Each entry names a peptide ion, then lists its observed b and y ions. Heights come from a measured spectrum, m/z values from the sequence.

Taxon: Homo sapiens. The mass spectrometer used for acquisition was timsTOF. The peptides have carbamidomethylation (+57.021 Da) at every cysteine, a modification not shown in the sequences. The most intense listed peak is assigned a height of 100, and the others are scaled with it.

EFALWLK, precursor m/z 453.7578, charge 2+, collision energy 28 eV
260.197 / 100% <y2>
348.155 / 51% <b3>
446.276 / 48% <y3>
559.360 / 22% <y4>
630.397 / 26% <y5>
777.466 / 20% <y6>

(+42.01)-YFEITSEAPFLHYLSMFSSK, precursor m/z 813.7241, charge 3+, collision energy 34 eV
353.150 / 85% <b2>
482.192 / 54% <b3>
595.276 / 68% <b4>
696.324 / 64% <b5>
728.868 / 84% <y12++>
799.402 / 100% <y7>
872.424 / 66% <y15++>
922.948 / 65% <y16++>
962.465 / 80% <y8>
979.490 / 69% <y17++>
1044.011 / 57% <y18++>
1117.546 / 58% <y19++>

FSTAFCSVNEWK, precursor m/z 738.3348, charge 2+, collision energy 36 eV
333.192 / 46% <y2>
407.193 / 80% <b4>
462.235 / 100% <y3>
554.261 / 41% <b5>
576.278 / 50% <y4>
675.346 / 77% <y5>
714.292 / 53% <b6>
762.378 / 84% <y6>
900.392 / 22% <b8>
922.409 / 39% <y7>
1014.435 / 47% <b9>
1069.477 / 40% <y8>
1140.514 / 35% <y9>
1241.562 / 41% <y10>
1328.594 / 65% <y11>

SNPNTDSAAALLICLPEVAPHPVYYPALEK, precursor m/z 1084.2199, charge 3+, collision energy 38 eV
299.135 / 33% <b3>
413.178 / 25% <b4>
514.226 / 44% <b5>
557.329 / 41% <y5>
629.253 / 100% <b6>
657.348 / 41% <y11++>
692.867 / 63% <y12++>
716.285 / 34% <b7>
720.393 / 12% <y6>
742.401 / 72% <y13++>
787.322 / 42% <b8>
855.448 / 14% <y15++>
858.359 / 66% <b9>
911.991 / 20% <y16++>
929.396 / 45% <b10>
992.006 / 40% <y17++>
1042.480 / 47% <b11>
1048.548 / 78% <y18++>
1079.577 / 38% <y9>
1086.541 / 42% <b21++>
1105.090 / 24% <y19++>
1155.564 / 34% <b12>
1161.632 / 64% <y20++>
1197.151 / 28% <y21++>
1232.669 / 26% <y22++>
1268.188 / 33% <y23++>
1268.648 / 13% <b13>
1311.704 / 31% <y24++>
1313.689 / 31% <y11>
1347.665 / 29% <b25++>
1369.217 / 32% <y25++>
1419.741 / 54% <y26++>
1428.679 / 15% <b14>
1541.763 / 16% <b15>

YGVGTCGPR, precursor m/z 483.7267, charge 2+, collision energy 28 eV
221.092 / 20% <b2>
272.172 / 10% <y2>
320.160 / 27% <b3>
329.193 / 17% <y3>
377.182 / 10% <b4>
478.230 / 10% <b5>
489.224 / 28% <y4>
590.271 / 31% <y5>
647.293 / 100% <y6>
746.361 / 48% <y7>
792.335 / 5% <b8>
803.383 / 70% <y8>

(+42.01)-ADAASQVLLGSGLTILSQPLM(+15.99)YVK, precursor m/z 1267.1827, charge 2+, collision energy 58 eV
246.181 / 18% <y2>
300.119 / 28% <b3>
371.156 / 48% <b4>
409.245 / 39% <y3>
458.188 / 14% <b5>
556.280 / 8% <y4>
586.247 / 26% <b6>
685.315 / 100% <b7>
766.417 / 76% <y6>
798.399 / 66% <b8>
894.475 / 32% <y7>
911.483 / 38% <b9>
968.505 / 19% <b10>
981.507 / 53% <y8>
1055.537 / 21% <b11>
1094.591 / 20% <y9>
1112.558 / 13% <b12>
1207.676 / 35% <y10>
1225.642 / 9% <b13>
1308.723 / 10% <y11>
1326.690 / 10% <b14>
1478.829 / 9% <y13>
1552.858 / 9% <b16>
1565.861 / 8% <y14>
1622.882 / 7% <y15>

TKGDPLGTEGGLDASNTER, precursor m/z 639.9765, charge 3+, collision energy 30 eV
287.171 / 22% <b3>
304.162 / 34% <y2>
396.678 / 84% <y7++>
402.198 / 14% <b4>
405.209 / 32% <y3>
453.220 / 62% <y8++>
478.738 / 38% <b10++>
481.731 / 60% <y9++>
499.251 / 29% <b5>
507.249 / 81% <b11++>
510.241 / 45% <y10++>
519.252 / 29% <y4>
563.791 / 16% <b12++>
606.284 / 74% <y5>
612.335 / 43% <b6>
621.304 / 61% <b13++>
625.286 / 19% <y12++>
653.797 / 24% <y13++>
656.823 / 26% <b14++>
669.357 / 17% <b7>
677.321 / 79% <y6>
700.339 / 38% <b15++>
758.866 / 50% <y15++>
770.404 / 62% <b8>
792.348 / 100% <y7>
899.447 / 48% <b9>
905.432 / 22% <y8>
956.468 / 17% <b10>
962.454 / 44% <y9>
1013.490 / 14% <b11>
1019.475 / 14% <y10>
1126.574 / 9% <b12>
1148.518 / 25% <y11>
1241.601 / 14% <b13>

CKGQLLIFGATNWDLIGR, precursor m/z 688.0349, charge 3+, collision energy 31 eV
289.133 / 54% <b2>
345.224 / 42% <y3>
407.236 / 80% <b7++>
458.309 / 51% <y4>
474.213 / 77% <b4>
480.770 / 29% <b8++>
487.756 / 69% <y8++>
509.281 / 89% <b9++>
573.336 / 85% <y5>
587.297 / 47% <b5>
625.320 / 86% <y11++>
652.345 / 57% <b12++>
700.381 / 100% <b6>
759.415 / 30% <y6>
813.465 / 40% <b7>
859.440 / 78% <b15++>
873.458 / 76% <y7>
960.534 / 64% <b8>
974.505 / 33% <y8>
1045.542 / 22% <y9>
1088.592 / 62% <b10>
1102.564 / 54% <y10>
1189.640 / 21% <b11>
1249.632 / 43% <y11>
1362.716 / 53% <y12>

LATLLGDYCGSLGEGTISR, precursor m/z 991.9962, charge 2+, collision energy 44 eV
262.151 / 35% <y2>
286.176 / 67% <b3>
399.260 / 56% <b4>
512.344 / 97% <b5>
684.393 / 59% <b7>
719.368 / 67% <y7>
832.452 / 100% <y8>
1136.536 / 48% <y11>
1471.648 / 95% <y14>
1608.757 / 49% <b16>

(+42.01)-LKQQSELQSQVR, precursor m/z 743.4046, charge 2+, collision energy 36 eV
274.187 / 100% <y2>
284.197 / 44% <b2>
412.255 / 82% <b3>
489.278 / 42% <y4>
540.314 / 37% <b4>
617.337 / 41% <y5>
627.346 / 42% <b5>
730.421 / 40% <y6>
756.389 / 30% <b6>
859.463 / 44% <y7>
869.473 / 78% <b7>
946.495 / 52% <y8>
997.531 / 29% <b8>
1074.554 / 50% <y9>
1202.612 / 61% <y10>
1212.622 / 70% <b10>